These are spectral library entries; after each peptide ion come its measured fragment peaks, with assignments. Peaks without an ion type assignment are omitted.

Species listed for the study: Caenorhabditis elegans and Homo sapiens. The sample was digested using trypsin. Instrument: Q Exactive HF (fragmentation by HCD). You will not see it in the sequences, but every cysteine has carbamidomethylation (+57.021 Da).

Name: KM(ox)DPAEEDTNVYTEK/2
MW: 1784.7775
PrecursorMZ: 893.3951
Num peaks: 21
129.102 90 y1-18
130.086 24 y1-17
136.075 38 imm(Y)
147.112 54 y1
169.097 17 internal PA
212.139 28 b2-64
258.145 44 y2-18
276.157 23 y2
327.167 81 b3-64
374.139 16 b3-17
377.203 69 y3
391.164 72 b3
540.264 57 y4
542.210 24 internal PAEED
639.336 22 y5
854.428 31 y7
861.393 69 precursor-64^2
969.452 35 y8
1098.502 27 y9
1227.542 26 y10
1395.622 100 y12
Conf.: very strong, 99%

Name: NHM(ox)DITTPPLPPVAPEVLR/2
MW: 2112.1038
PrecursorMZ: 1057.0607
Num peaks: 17
171.112 6 internal VA
175.120 7 y1
235.082 11 b2-17
252.108 26 b2
497.144 9 b4-17
514.169 14 b4
563.259 6 b5-64
610.229 6 b5-17
613.366 6 y5
627.255 15 b5
684.407 7 y6
811.340 11 b7-18
829.348 11 b7
977.586 37 y9
1284.768 100 y12
1385.814 13 y13
1486.847 30 y14
Conf.: very strong, 99%

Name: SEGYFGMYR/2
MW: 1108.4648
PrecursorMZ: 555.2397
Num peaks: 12
84.044 25 imm(E-18)
120.080 51 imm(F)
136.076 44 imm(Y)
175.118 54 y1
189.087 100 a2
217.082 76 b2
274.100 31 b3
321.155 12 y2-17
526.243 42 y4
673.313 45 y5
836.362 12 y6
893.393 38 y7
Conf.: very strong, 99%

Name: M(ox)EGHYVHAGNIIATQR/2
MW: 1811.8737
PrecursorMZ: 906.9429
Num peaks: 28
175.118 33 y1
277.082 8 b2
303.176 7 y2
358.151 8 internal GHY
404.223 9 y3
407.166 13 b4-64
443.170 16 a4
471.165 23 b4
475.261 16 y4
570.231 24 b5-64
588.342 8 y5
606.235 17 a5
634.228 19 b5
669.296 20 b6-64
733.292 22 b6
768.903 17 y14^2
815.477 7 y7
870.343 5 b7
872.496 40 y8
874.942 46 precursor-64^2
943.529 46 y9
1063.561 7 y10-17
1080.591 100 y10
1161.542 5 b11-64
1179.661 48 y11
1225.551 5 b11
1342.717 31 y12
1345.669 5 b13-64
Conf.: very strong, 99%